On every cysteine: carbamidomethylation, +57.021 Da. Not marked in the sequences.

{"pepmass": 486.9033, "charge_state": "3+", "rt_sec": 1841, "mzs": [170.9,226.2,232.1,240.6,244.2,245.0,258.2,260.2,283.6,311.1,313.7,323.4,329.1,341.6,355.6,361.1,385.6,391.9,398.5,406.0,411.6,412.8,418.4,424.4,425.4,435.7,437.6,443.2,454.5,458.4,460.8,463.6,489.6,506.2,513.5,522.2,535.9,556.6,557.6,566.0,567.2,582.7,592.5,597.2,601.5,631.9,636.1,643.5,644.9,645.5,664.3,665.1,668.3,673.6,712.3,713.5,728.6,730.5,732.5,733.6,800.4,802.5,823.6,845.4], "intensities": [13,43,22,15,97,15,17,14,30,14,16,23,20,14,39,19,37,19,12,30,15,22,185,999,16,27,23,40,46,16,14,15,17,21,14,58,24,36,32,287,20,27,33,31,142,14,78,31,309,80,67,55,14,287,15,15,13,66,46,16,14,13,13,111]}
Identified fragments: y2 = 232.1, y6++ = 323.4, b4 = 329.1, y13-H2O+++ = 424.4, y11++ = 566.0, y12++ = 601.5, y13++ = 644.9, y6 = 645.5, y14++ = 673.6, y7 = 732.5, y7 isotope = 733.6
Assignment: LGSASSSHSGVQEGR
P(correct): 99%
PTMs: none
Theoretical neutral mass: 1457.6859 Da
Precursor mass error: +1.5 ppm
Bond coverage: 7 of 14
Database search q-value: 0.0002
Protein match: Calcium/calmodulin-dependent protein kinase type IV (CAMK4, A0A3Q1M5T5)
Residues: 339-353
Neutral mass: 1457.688 Da
Stretches of unproven order: S5-H8, G10-E13, G14-R15

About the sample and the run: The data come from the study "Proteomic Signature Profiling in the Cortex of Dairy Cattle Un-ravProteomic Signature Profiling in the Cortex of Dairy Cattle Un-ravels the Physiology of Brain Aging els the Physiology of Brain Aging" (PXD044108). In terms of species, the sample is from Bos taurus. Conditions of this sample: material: brain cortex; health: healthy; treatment: adult (7-12 years). Protease for the digest: trypsin. Spectra from LTQ Orbitrap, fragmentation method CID. Fragments were measured at unit resolution, so match them within 0.5 m/z.